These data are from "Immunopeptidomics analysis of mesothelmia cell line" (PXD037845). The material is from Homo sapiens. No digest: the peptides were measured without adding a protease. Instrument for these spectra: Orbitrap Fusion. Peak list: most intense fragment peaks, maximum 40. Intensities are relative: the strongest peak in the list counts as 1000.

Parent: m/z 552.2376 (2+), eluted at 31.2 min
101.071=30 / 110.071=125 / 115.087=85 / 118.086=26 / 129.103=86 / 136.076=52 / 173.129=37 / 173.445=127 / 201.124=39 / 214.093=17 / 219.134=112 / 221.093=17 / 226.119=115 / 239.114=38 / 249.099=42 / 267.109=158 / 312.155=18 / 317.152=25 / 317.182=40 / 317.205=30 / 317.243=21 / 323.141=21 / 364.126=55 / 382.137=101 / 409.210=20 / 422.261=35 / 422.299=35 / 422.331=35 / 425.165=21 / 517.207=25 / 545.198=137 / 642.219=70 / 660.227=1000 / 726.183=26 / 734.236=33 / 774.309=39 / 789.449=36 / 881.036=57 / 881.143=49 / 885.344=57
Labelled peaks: 118.086 [y1] | 219.134 [y2] | 267.109 [b2] | 382.137 [b3] | 545.198 [b4] | 660.227 [b5] | 885.344 [b7] | 201.124 [y2-H2O] | 249.099 [b2-H2O] | 364.126 [b3-H2O] | 642.219 [b5-H2O] | 239.114 [a2] | 517.207 [a4] | 226.119 [internal PQ] | 101.071 [imm(Q)] | 110.071 [imm(H)] | 136.076 [imm(Y)]
Proposed sequence: HEDYDPQTV, confident, 99%
Modified residues: none
Formula: C47H66N12O19
Theoretical neutral mass: 1102.4567 Da
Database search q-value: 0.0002
Order taken from the database: H1-E2, P6-Q7